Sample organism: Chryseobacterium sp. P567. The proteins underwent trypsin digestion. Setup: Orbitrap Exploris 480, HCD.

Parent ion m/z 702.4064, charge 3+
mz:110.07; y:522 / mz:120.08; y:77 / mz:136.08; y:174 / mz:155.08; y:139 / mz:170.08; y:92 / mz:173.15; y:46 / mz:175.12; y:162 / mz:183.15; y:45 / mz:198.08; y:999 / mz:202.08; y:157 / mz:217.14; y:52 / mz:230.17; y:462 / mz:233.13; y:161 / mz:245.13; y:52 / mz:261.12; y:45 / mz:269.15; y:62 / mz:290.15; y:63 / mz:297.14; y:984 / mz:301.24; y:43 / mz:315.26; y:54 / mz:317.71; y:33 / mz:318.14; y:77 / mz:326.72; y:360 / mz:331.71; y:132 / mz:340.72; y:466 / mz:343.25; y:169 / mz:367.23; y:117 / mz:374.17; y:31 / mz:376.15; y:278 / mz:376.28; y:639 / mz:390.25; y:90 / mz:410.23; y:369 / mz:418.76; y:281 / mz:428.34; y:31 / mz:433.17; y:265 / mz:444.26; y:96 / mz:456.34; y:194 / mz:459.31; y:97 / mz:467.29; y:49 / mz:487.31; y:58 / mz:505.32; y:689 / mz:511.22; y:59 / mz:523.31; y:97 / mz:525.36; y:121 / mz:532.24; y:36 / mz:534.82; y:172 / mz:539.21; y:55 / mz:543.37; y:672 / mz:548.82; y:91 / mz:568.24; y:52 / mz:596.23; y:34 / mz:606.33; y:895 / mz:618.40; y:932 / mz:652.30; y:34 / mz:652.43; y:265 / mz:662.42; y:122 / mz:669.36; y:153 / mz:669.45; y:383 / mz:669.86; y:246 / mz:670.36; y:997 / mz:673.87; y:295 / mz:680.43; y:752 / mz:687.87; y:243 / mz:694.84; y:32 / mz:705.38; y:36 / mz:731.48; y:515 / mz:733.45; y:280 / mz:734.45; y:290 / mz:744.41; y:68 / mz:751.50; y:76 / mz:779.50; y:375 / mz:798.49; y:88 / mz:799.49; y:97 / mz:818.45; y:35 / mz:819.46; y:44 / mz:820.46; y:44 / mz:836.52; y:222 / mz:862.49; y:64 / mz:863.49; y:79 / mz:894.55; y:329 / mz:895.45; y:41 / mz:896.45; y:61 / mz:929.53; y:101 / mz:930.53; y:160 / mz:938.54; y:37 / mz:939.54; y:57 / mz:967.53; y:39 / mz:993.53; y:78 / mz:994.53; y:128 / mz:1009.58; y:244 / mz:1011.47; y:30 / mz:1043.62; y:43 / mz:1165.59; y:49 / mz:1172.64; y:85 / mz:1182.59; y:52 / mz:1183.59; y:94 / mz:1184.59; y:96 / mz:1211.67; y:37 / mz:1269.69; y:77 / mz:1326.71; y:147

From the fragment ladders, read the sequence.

Charge 3+ and m/z 702.4064 put the neutral mass of the precursor at 2104.197 Da.

y ladder from the C-terminus, baseline water + proton = 19.018:
y1 376.28: +357.26 = K(+229.16)
y2 505.32: +129.04 = E
y3 618.40: +113.08 = L/I
y4 731.48: +113.08 = L/I
y5 894.55: +163.07 = Y
y6 1009.58: +115.03 = D
y7 1172.64: +163.06 = Y
y8 1269.69: +97.05 = P
y9 1326.71: +57.02 = G
Remainder from the last y ion to MH+: 778.49 = a gap, left open

b ions in order from the N-terminus, measured from a proton (1.007):
b1 343.25: +342.24 = L/I with the terminal +229.16
b2 456.34: +113.09 = L/I
b3 543.37: +87.03 = S
b4 680.43: +137.06 = H
b5 779.50: +99.07 = V
b6 836.52: +57.02 = G
b? 1211.67: +375.15 = a gap, left open

It matches (tmt)-LISHVGPYDYLLEK(tmt), which is 2104.197 Da by calculation. The ladders do not distinguish L from I.

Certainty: very strong
Fragment assignments: 376.28: y1 | 505.32: y2 | 618.40: y3 | 731.48: y4 | 894.55: y5 | 1009.58: y6 | 1172.64: y7 | 1269.69: y8 | 1326.71: y9 | 343.25: b1 | 456.34: b2 | 543.37: b3 | 680.43: b4 | 340.72: b4²⁺ | 779.50: b5 | 390.25: b5²⁺ | 836.52: b6 | 418.76: b6²⁺ | 467.29: b7²⁺ | 548.82: b8²⁺ | 1211.67: b9 | 606.33: b9²⁺ | 687.87: b10²⁺ | 744.41: b11²⁺ | 487.31: y2-H2O | 525.36: b3-H2O | 662.42: b4-H2O | 331.71: b4-H2O²⁺ | 315.26: a1 | 428.34: a2 | 652.43: a4 | 751.50: a5 | 155.08: internal-GP | 233.13: internal-PY-CO | 261.12: internal-PY | 318.14: internal-GPY | 376.15: internal-PYD | 433.17: internal-GPYD | 539.21: internal-PYDY | 652.30: internal-PYDYL | 110.07: imm(H) | 136.08: imm(Y) | 230.17: whole tag